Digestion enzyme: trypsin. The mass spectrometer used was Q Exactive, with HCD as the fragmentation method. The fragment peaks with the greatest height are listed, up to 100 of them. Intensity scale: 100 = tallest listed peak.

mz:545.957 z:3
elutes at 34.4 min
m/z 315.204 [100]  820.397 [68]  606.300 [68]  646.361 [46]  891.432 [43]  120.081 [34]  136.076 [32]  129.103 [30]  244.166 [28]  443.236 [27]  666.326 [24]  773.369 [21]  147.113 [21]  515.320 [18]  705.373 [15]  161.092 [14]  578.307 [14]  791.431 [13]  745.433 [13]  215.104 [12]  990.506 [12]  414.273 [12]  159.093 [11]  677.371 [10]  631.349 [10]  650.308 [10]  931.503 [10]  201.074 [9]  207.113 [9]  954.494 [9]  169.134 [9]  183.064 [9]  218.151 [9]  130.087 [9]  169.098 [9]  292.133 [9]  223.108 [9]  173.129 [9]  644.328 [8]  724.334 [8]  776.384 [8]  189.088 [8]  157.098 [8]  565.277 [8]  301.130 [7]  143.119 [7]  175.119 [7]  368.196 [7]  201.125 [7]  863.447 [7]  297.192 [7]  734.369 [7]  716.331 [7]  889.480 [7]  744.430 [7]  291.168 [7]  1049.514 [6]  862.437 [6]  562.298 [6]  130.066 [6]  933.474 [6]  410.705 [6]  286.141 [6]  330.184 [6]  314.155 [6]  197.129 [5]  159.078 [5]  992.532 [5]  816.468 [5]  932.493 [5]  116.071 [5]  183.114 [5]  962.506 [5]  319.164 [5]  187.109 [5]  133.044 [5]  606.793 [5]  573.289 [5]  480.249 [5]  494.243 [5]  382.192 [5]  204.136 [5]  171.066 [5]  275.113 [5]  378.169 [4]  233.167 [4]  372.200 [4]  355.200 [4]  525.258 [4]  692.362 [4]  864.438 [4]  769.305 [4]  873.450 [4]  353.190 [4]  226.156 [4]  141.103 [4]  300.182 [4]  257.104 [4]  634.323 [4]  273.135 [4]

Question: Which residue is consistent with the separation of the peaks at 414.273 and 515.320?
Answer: Observed difference: 101.047. Matching residue: threonine (T). Residue mass: 101.048.

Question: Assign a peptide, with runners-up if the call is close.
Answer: RNTAYVDAVMTVPAK (99%)

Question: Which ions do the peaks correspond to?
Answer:
ion	m/z
y3	315.204
b7	820.397
b5	606.300
y6	646.361
b8	891.432
imm(Y)	136.076
y1-H2O	129.103
b4	443.236
y1	147.113
y5	515.320
b6	705.373
a5	578.307
y7	745.433
internal-VD	215.104
b9	990.506
y4	414.273
a6	677.371
y9	931.503
internal-VP-CO	169.134
y2	218.151
y1-NH3	130.087
internal-PA	169.098
y2-NH3	201.125
y3-H2O	297.192
b7(2+)	410.705
internal-VDA	286.141
internal-VP	197.129
y8	816.468
a9	962.506
internal-VD-CO	187.109
internal-YVD	378.169
b3	372.200
b6(2+)	353.190
internal-PA-CO	141.103

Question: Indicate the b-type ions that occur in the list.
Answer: b3, b4, b5, b6, b7, b8 and b9.

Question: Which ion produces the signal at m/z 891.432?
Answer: At m/z 891.432: b8, corresponding to the first 8 residues (RNTAYVDA), charge 1+.

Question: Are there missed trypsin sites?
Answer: After R1; 1 in total.